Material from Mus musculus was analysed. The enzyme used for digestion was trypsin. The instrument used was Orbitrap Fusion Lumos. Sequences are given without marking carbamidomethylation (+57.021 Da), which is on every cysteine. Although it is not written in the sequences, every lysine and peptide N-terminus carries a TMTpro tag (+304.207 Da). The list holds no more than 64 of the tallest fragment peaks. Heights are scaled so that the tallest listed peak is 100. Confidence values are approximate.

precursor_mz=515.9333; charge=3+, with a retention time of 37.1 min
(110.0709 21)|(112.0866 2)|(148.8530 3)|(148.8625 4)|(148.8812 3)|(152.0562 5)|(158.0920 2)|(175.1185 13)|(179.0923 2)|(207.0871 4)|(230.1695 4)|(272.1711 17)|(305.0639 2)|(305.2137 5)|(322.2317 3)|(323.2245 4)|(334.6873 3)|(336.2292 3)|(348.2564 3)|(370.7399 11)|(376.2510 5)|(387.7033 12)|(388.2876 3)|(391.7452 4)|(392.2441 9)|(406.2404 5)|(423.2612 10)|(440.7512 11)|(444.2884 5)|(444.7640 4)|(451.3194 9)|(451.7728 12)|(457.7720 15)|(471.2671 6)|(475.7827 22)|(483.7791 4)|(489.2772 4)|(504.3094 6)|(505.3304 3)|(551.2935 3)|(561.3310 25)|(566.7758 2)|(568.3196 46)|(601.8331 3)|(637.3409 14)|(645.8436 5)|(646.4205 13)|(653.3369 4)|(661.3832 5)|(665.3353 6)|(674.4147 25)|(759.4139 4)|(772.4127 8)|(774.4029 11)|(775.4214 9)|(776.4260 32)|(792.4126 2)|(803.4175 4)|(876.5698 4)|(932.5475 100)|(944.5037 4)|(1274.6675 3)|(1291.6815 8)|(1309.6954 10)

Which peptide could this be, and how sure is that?
  AQGLHS[Phospho]PGPAAR, probability 99%

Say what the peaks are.
110.07,immonium H
112.09,immonium R-NH3
158.09,y1-NH3
175.12,y1
305.21,intact tag
348.26,a1
376.25,b1
387.70,y8-H3PO4++
406.24,b5++
440.75,b6-H3PO4++
471.27,y5
489.28,b7-H3PO4++
504.31,b2
551.29,y6-NH3
561.33,b3
566.78,b8++
568.32,y6
601.83,b10-H3PO4++
637.34,y7-H3PO4
646.42,a4
674.41,b4
774.40,y8-H3PO4
944.50,y10-H3PO4

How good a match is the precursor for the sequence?
theoretical_mz=515.9335; error=-0.3 ppm.

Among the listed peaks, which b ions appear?
b1, b2, b3, b4, b5 and b8.

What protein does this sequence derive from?
Phosphatidylinositol glycan anchor biosynthesis, class P (Pigp, B8JK67), residues 20 to 31.